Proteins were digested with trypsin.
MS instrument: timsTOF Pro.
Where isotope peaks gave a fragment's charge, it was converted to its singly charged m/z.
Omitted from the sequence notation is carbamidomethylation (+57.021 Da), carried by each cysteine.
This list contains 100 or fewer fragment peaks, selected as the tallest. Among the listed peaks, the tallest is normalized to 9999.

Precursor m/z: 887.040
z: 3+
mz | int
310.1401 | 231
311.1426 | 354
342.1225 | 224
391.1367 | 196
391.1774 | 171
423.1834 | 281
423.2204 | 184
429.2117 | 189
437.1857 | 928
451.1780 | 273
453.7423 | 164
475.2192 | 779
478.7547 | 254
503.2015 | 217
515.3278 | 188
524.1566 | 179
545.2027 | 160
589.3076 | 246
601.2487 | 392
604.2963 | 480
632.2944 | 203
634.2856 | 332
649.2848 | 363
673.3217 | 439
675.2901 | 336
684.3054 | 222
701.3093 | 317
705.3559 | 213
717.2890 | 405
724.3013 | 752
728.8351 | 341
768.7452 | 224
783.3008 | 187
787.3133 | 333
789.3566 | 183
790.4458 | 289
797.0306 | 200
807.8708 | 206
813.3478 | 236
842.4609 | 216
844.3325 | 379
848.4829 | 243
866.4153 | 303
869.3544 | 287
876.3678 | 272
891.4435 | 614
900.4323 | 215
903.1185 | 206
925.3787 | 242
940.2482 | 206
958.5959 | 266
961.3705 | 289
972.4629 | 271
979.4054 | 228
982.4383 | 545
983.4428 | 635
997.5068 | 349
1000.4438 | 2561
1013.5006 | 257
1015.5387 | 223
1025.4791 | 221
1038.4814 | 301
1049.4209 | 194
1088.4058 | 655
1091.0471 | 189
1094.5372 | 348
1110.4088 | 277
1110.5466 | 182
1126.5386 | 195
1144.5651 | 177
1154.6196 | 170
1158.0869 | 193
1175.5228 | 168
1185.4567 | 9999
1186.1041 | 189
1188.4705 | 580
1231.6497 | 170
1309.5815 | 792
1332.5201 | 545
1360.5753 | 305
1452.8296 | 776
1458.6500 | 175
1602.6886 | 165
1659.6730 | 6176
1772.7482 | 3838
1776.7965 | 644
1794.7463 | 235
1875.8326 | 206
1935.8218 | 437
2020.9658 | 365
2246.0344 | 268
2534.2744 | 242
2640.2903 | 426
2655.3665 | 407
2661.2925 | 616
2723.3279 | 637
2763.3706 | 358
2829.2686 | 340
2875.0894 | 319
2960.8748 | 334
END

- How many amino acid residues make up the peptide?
  Number of residues: 22.

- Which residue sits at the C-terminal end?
  K = lysine.

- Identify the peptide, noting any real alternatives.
  1) GETYCLYLPETFPEDGGEYMCK: confident

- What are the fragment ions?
  437.1857  internal YCL
451.1780  b(4)
475.2192  internal PETF
601.2487  y(4)
717.2890  y(12)^2
724.3013  b(6)
787.3133  y(6)
844.3325  y(7)
869.3544  b(7)-H2O
982.4383  b(8)-H2O
983.4428  b(8)-H2O+i
1000.4438  b(8)
1088.4058  y(9)
1185.4567  y(10)
1309.5815  b(11)-H2O
1332.5201  y(11)
1659.6730  y(14)
1772.7482  y(15)
1935.8218  y(16)

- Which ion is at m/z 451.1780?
  For m/z 451.1780, the assignment is b(4): the first 4 residues (GETY), charge 1+.

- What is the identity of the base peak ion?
  Peak at m/z 1185.4567, assigned y(10): the last 10 residues (PEDGGEYMCK), charge 1+.